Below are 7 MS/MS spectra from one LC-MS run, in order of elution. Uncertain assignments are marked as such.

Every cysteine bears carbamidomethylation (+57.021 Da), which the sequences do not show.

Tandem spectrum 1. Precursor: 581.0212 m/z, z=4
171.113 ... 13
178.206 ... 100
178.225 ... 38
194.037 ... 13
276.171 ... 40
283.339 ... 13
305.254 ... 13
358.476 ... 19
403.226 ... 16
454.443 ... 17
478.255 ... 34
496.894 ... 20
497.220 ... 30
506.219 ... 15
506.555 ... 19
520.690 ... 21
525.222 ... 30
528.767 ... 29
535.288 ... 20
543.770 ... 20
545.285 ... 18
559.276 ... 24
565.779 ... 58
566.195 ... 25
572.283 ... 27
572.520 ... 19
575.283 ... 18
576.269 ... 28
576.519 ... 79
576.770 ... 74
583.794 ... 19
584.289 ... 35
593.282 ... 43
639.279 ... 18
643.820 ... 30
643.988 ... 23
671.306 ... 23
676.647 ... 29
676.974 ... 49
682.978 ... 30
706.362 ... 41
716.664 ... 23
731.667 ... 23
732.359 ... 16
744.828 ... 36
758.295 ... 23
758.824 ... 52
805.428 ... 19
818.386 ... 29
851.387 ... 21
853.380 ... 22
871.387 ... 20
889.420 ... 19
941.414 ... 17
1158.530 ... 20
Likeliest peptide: FKLDDDLEHQGGHVLDHGHK with an aluminium ion in place of three protons (+23.958 Da) (unlocalised), probability 40%
Explained peaks:
ion	m/z
b2	276.171
y7++	403.226
y4	478.255
b13+++	506.219
b13+++ isotope	506.555
y10++	528.767
parent-H2O++++	576.519
parent-NH3++++	576.770
y11-H2O++	583.794
y11-NH3++	584.289
y5	593.282
y6	706.362
b6	758.295
b13++	758.824
y7	805.428
b7-H2O	853.380
b7	871.387

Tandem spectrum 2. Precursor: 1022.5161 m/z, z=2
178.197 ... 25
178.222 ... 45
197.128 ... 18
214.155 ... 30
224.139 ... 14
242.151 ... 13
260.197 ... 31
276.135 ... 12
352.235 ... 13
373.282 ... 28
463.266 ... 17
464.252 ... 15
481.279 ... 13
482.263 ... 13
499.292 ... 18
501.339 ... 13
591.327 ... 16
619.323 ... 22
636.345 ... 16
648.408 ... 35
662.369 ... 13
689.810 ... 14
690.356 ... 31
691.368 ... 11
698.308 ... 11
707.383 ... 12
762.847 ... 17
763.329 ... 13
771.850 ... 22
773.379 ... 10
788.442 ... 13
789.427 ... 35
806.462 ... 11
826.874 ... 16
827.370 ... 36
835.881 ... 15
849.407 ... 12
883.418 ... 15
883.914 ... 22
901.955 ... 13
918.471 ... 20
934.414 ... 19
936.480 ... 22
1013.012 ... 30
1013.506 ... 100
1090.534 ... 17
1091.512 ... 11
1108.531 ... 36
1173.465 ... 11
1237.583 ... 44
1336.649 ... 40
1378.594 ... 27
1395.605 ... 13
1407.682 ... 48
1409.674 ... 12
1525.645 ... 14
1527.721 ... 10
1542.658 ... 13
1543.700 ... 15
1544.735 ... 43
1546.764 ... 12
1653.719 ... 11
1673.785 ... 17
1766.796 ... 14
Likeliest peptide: QLKEHAVEGDCD(+14.02)FQLLK, probability 55% or QLKEHAVEGD(+14.02)CDFQLLK, probability 30%
Localization is not certain.
Explained peaks for the first candidate:
ion	m/z
a2	214.155
b2-H2O	224.139
b2	242.151
y2	260.197
internal FQ	276.135
b3-H2O	352.235
y3	373.282
b4-H2O	481.279
b4-NH3	482.263
b4	499.292
y4	501.339
b5-NH3	619.323
b5	636.345
y5	648.408
b12-H2O++	689.810
b6-NH3	690.356
b6	707.383
b13-H2O++	763.329
y13++	773.379
b7-H2O	788.442
b7-NH3	789.427
b7	806.462
b14-H2O++	827.370
b15-H2O++	883.914
y15++	901.955
b8-NH3	918.471
parent-H2O++	1013.506
b10-NH3	1090.534
y9-H2O	1091.512
b12-H2O	1378.594
b13-H2O	1525.645
y13-H2O	1527.721
b13	1543.700
b14-H2O	1653.719
b15-H2O	1766.796

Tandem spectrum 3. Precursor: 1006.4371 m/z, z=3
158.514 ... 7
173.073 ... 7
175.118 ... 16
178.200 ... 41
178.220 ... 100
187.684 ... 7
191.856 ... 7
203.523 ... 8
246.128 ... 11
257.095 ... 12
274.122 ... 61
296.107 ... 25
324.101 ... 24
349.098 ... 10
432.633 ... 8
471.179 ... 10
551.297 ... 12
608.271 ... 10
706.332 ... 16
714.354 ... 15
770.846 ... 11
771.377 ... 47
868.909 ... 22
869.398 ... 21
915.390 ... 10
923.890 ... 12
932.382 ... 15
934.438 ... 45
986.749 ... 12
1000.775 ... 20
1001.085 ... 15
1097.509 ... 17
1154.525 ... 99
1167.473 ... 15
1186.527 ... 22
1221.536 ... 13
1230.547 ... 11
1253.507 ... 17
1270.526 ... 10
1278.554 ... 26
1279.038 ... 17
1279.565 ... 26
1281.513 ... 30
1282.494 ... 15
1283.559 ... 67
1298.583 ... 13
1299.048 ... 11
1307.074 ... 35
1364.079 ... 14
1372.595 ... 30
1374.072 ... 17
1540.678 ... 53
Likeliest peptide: LCMGPSPNLCEPNNKEGYYGYTGAFR with a sodium ion in place of a proton (+21.982 Da) (unlocalised), probability 90%
Explained peaks:
ion	m/z
y1	175.118
a2	246.128
b2	274.122
internal CMG	349.098
y5	551.297
y12++	706.332
y6	714.354
y7	771.377
y15++	868.909
b16-NH3++	923.890
b16++	932.382
y8	934.438
parent-NH3+++	1000.775
y9	1097.509
y10	1154.525
y20++	1186.527
y21-NH3++	1221.536
a11	1253.507
y22++	1278.554
b11	1281.513
y11	1283.559
y23-NH3++	1298.583
y23++	1307.074
y24-NH3++	1364.079
y24++	1372.595

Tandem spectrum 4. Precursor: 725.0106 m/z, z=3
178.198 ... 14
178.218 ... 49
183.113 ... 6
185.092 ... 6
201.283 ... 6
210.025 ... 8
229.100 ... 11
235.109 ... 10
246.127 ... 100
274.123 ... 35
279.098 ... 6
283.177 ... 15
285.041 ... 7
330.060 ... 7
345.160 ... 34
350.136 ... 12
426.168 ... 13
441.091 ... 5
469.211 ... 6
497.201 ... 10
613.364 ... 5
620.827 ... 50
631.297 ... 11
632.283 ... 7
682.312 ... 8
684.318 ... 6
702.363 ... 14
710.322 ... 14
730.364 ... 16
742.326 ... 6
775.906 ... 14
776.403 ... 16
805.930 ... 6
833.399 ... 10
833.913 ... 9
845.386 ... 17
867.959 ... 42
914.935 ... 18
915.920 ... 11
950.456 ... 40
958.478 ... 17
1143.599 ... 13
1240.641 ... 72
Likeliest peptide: CLAYDFYPGKIDVHW(+31.99)TR, probability 85%
Error: +0.1 ppm
Stretches of unproven order: C1-L2, G9-K10, H14-R17
Explained peaks:
ion	m/z
internal AY	235.109
a2	246.127
b2	274.123
internal YD	279.098
internal PGK	283.177
b3	345.160
internal AYD	350.136
internal YDF	426.168
internal AYDF	497.201
y10++	620.827
y4	631.297
y11++	702.363
y5	730.364
y12++	775.906
y12++ isotope	776.403
y13++	833.399
y6	845.386
y14++	914.935
y15++	950.456
y7	958.478
y9	1143.599
y10	1240.641

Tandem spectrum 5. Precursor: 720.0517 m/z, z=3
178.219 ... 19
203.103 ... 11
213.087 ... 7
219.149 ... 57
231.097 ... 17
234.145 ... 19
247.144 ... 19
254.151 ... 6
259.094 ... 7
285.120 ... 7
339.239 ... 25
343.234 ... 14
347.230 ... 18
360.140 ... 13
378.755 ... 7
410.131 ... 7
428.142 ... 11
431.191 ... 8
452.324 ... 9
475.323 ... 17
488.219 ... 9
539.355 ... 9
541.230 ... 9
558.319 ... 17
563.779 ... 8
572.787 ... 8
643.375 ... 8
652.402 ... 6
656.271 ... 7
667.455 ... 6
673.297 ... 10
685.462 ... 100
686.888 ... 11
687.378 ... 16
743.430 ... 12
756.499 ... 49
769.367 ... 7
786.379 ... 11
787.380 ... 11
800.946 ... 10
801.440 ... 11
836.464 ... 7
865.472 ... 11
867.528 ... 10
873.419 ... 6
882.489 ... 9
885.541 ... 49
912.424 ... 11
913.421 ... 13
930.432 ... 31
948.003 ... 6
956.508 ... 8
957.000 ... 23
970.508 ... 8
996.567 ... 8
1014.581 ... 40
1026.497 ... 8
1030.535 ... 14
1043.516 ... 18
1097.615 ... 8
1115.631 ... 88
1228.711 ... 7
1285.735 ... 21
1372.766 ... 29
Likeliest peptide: VFS(-18.01)NGADLSGITEEAPLKLSK, probability 80%
Explained peaks:
ion	m/z
internal TE-CO	203.103
internal TE-H2O	213.087
a2	219.149
internal TE	231.097
y2	234.145
b2	247.144
internal EE	259.094
internal PLK	339.239
y6++	343.234
y3	347.230
internal TEE	360.140
y7++	378.755
internal PLKL	452.324
y4	475.323
internal PLKLS	539.355
y10++	558.319
y12++	643.375
b7-NH3	656.271
y6-H2O	667.455
b7	673.297
y6	685.462
y13++	686.888
y14++	743.430
y7	756.499
b8	786.379
b8 isotope	787.380
y15++	800.946
y16++	836.464
y8-H2O	867.528
b9	873.419
y8	885.541
b10-H2O	912.424
b10	930.432
y19++	956.508
y9-H2O	996.567
y9	1014.581
b11-NH3	1026.497
b11	1043.516
y10-H2O	1097.615
y10	1115.631
y11	1228.711
y12	1285.735
y13	1372.766

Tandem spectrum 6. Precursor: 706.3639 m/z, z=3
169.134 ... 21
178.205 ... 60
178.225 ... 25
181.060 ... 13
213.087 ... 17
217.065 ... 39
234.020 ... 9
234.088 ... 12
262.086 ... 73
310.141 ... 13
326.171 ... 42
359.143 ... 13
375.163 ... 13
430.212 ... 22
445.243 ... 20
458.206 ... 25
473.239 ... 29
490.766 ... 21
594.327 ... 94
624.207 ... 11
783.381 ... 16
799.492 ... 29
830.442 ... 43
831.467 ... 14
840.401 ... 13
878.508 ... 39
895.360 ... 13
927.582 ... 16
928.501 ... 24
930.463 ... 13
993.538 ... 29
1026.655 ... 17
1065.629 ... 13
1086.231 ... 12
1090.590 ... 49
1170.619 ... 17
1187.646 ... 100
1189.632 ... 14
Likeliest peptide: M(+15.99)NPVPDLFPPN(+0.98)FKSQLQK, probability 85%
Error: +1.7 ppm
Stretches of unproven order: M1-N2, P5-L7, F12-K18
Explained peaks:
ion	m/z
internal PD	213.087
a2	234.088
b2	262.086
internal PPN(+0.98)	310.141
internal PDL	326.171
b3	359.143
a4	430.212
b4	458.206
internal PDLF	473.239
y10++	594.327
b7	783.381
y14++	830.442
y7	878.508
y16++	928.501
y8	993.538
y9	1090.590
y10-NH3	1170.619
y10	1187.646

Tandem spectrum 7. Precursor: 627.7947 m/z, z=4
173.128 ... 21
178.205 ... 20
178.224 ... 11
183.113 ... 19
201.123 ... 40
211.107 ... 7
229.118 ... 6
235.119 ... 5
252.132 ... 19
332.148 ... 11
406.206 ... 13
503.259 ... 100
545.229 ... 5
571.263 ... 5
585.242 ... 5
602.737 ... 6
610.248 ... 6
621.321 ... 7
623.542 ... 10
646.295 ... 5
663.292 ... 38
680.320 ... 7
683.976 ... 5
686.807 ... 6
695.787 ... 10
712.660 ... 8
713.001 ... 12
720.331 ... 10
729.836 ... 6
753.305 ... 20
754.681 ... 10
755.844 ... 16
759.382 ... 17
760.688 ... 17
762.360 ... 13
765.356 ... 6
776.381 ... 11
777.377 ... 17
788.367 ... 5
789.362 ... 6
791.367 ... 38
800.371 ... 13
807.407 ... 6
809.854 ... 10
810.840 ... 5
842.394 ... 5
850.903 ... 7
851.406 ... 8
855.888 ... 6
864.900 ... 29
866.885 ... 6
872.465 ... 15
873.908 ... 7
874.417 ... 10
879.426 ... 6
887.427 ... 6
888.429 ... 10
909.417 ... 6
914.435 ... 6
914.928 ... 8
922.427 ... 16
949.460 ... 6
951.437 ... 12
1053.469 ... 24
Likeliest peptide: EVGSPHGIILDSVDAAFVCPGSSR and a potassium ion in place of a proton (+37.956 Da), position not fixed by the fragments, probability 90%
Explained peaks:
ion	m/z
a2	201.123
b2-H2O	211.107
b2	229.118
internal PH	235.119
y5++	252.132
y6++	332.148
y4	406.206
y5	503.259
y11++	602.737
parent-NH3++++	623.542
b7-H2O	646.295
y6	663.292
y19+++	680.320
y13++	695.787
y20+++	712.660
y20+++ isotope	713.001
b14-H2O++	720.331
y14++	753.305
b15-H2O++	755.844
b8-H2O	759.382
y22+++	760.688
y7	762.360
b8	777.377
b16-H2O++	791.367
b16++	800.371
y15++	809.854
b17-H2O++	864.900
b9-H2O	872.465
b17++	873.908
b17++ isotope	874.417
y8	909.417
b18-H2O++	914.435
y18++	951.437

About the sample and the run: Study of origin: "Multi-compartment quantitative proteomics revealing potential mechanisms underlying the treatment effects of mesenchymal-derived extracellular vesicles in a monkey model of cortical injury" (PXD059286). Source species: Macaca mulatta. Aged female rhesus monkeys received a cortical injury to the hand area of primary motor cortex and were given intravenous vehicle (PBS) or mesenchymal stromal cell-derived extracellular vesicles; brain tissue, CSF and plasma proteomes were profiled over time. These runs are depleted plasma collected 14 days after injury, before the second infusion, from six monkeys. Experimental condition: material: depleted plasma; health: cortical injury of primary motor cortex; time: 14 days after injury (before second infusion). Cleaved with trypsin. These are HCD spectra acquired on Orbitrap Fusion Lumos.